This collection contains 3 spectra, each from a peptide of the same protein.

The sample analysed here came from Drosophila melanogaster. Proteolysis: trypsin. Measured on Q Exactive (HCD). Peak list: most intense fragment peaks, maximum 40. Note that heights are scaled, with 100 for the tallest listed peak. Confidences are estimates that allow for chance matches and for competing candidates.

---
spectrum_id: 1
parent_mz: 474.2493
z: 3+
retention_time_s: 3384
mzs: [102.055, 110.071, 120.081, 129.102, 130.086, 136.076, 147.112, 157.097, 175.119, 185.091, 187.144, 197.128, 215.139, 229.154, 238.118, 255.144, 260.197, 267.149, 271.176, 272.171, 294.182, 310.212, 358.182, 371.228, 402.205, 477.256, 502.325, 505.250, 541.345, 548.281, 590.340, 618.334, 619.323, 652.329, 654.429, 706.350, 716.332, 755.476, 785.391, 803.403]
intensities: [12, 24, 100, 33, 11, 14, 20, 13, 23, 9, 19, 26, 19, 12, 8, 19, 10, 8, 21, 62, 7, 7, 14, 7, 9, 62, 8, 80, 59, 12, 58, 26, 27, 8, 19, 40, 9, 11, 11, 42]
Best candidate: RGGSFIPSAFEPR (very high)
Ions assigned:
immonium E 102.055
immonium F 120.081
internal PS-CO 157.097
y1+ 175.119
internal PS 185.091
y2-NH3+ 255.144
y2+ 272.171
b4+ 358.182
y7++ 402.205
a5+ 477.256
b5+ 505.250
y4+ 548.281
a6+ 590.340
b6+ 618.334
y5+ 619.323
y6+ 706.350
b8-NH3+ 785.391
y7+ 803.403

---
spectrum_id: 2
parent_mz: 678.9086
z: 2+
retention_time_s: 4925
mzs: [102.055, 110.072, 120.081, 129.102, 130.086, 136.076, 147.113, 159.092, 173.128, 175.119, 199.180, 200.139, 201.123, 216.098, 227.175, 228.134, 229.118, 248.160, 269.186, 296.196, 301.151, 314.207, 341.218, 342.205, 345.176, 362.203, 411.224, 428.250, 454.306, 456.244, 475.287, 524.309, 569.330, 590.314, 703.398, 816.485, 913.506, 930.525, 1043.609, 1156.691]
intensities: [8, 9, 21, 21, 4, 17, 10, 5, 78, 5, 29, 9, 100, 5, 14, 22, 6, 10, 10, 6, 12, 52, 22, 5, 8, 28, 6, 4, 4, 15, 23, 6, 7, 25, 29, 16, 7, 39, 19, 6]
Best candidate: SLLINLLDINTK (very high)
Ions assigned:
y1-H2O+ 129.102
y1-NH3+ 130.086
y1+ 147.113
a2+ 173.128
internal LL-CO 199.180
internal IN-CO 200.139
b2+ 201.123
internal NT 216.098
internal LL 227.175
internal IN 228.134
internal LD 229.118
y2+ 248.160
b3-H2O+ 296.196
b3+ 314.207
internal LIN 341.218
internal LLD 342.205
y3-NH3+ 345.176
y3+ 362.203
internal NLLD 456.244
y4+ 475.287
b5-NH3+ 524.309
y5+ 590.314
y6+ 703.398
y7+ 816.485
y8-NH3+ 913.506
y8+ 930.525
y9+ 1043.609
y10+ 1156.691

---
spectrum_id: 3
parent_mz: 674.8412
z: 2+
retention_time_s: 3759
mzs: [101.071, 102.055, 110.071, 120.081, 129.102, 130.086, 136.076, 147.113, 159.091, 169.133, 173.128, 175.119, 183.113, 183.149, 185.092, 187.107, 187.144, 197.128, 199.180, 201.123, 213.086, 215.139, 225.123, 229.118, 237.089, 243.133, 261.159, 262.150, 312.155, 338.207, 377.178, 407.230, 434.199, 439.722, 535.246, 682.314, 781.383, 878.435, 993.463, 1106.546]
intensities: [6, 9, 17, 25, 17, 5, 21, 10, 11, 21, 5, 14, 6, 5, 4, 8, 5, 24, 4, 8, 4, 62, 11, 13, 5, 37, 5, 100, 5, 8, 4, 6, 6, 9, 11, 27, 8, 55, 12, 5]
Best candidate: ELLDPVFTGN(+0.98)SR (very high)
Ions assigned:
a1+ 102.055
immonium F 120.081
internal PV-CO 169.133
y1+ 175.119
internal DP-CO 185.092
internal PV 197.128
internal LD-CO 201.123
internal DP 213.086
a2+ 215.139
b2-H2O+ 225.123
internal LD 229.118
b2+ 243.133
y2+ 262.150
internal DPV 312.155
b3-H2O+ 338.207
y3+ 377.178
y4+ 434.199
y8++ 439.722
y5+ 535.246
y6+ 682.314
y7+ 781.383
y8+ 878.435
y9+ 993.463
y10+ 1106.546

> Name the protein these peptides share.
Proteasome inhibitor PI31 subunit (PI31, Q9V637).

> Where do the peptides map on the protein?
SLLINLLDINTK (100-111), ELLDPVFTGNSR (148-159), RGGSFIPSAFEPR (186-198).

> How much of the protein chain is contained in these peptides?
Residue count: 37 covered of 270 total (14%).